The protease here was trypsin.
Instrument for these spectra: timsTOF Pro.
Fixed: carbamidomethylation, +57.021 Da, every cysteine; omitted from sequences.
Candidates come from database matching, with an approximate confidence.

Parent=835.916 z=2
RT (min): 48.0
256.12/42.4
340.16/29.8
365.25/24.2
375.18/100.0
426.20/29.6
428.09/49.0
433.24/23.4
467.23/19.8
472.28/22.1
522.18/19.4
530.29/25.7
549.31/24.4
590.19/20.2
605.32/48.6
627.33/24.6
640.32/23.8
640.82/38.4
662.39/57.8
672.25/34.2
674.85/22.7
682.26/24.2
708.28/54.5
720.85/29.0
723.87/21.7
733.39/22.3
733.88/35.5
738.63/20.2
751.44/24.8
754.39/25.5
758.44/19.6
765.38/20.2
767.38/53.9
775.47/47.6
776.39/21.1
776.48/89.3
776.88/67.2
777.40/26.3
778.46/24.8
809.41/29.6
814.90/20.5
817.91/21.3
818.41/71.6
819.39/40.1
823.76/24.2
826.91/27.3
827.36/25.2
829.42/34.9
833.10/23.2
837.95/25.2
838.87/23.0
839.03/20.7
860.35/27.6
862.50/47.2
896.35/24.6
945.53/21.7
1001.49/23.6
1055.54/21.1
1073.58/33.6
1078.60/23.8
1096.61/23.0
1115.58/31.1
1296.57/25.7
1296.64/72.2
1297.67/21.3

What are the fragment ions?
internal SPA = 256.12, y4 = 375.18, b5 = 549.31, b11++ = 605.32, b12-NH3++ = 640.32, b6 = 662.39, y7 = 708.28, b14-H2O++ = 723.87, b7-NH3 = 758.44, b15-H2O++ = 767.38, b7 = 775.47, b15++ = 776.39, precursor-H2O++ = 826.91, b8 = 862.50, y9 = 896.35, b9-H2O = 945.53, b12 = 1296.64

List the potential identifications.
AQVIHLLSTMDSPAST - very strong

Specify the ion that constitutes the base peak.
m/z 375.18 corresponds to y4, i.e. the last 4 residues (PAST), charge 1+.

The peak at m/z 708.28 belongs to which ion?
Assignment for m/z 708.28: y7, i.e. the last 7 residues (MDSPAST), charge 1+.